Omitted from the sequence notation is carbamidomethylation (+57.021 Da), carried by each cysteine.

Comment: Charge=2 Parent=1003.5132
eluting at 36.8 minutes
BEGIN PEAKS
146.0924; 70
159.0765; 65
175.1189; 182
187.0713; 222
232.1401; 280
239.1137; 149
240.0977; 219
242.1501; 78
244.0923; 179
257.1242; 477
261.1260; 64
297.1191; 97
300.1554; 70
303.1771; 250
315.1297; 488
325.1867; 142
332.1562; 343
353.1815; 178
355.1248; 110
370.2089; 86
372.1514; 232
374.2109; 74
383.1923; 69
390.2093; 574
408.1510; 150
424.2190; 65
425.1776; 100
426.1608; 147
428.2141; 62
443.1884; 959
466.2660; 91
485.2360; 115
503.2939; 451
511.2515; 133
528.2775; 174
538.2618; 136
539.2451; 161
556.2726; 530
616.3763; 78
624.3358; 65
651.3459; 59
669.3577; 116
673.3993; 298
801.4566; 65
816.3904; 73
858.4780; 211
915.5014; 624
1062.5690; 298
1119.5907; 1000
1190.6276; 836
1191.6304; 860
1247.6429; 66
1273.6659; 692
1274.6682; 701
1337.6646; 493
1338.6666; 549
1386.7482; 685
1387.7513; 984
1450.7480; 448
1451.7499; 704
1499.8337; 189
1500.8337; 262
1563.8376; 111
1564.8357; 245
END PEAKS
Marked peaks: 1119.5907 y12, 1387.7513 y15-CH4SO 13C, 443.1884 b4, 1191.6304 y13 13C, 1190.6276 y13, 1451.7499 y15 13C, 1274.6682 y14-CH4SO 13C, 1273.6659 y14-CH4SO, 1386.7482 y15-CH4SO, 915.5014 y10, 390.2093 y4, 1338.6666 y14 13C, 556.2726 b5, 1337.6646 y14, 315.1297 b3, 257.1242 QQ internal, 503.2939 y5, 1450.7480 y15, 673.3993 y7, 1062.5690 y11, 232.1401 y2, 1500.8337 y16-CH4SO 13C, 303.1771 y3, 372.1514 DQQ internal, 187.0713 b2, 858.4780 y9, 1499.8337 y16-CH4SO, 175.1189 y1, 244.0923 DQ internal, 528.2775 a5, 539.2451 b5-NH3, 426.1608 b4-NH3, 538.2618 b5-H2O, 669.3577 b6, 485.2360 DQQI internal, 1563.8376 y16, 425.1776 b4-H2O, 297.1191 b3-H2O, 370.2089 QQI internal, 242.1501 QI internal, 616.3763 y6, 374.2109 IIM[+15.9949] internal, 816.3904 b7, 159.0765 a2, 801.4566 y8, 261.1260 IM[+15.9949] internal, 651.3459 b6-H2O
Sequence: ADQQIIM[+15.9949]AGFGGQGILSAGR - firm
Modified residues: oxidation on M7
Calculated monoisotopic mass: 2005.0051 Da
Matched intensity: 88%
Backbone bonds with an ion: 18 of 19
Protein: Pyruvate/ketoisovalerate oxidoreductase, catalytic domain-containing protein (Cthe_0864, A3DDR9)
Residues: 2-21
Measured neutral mass: 2005.012 Da

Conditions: Protease for the digest: trypsin. Mass spectrometer Q Exactive, fragmentation HCD.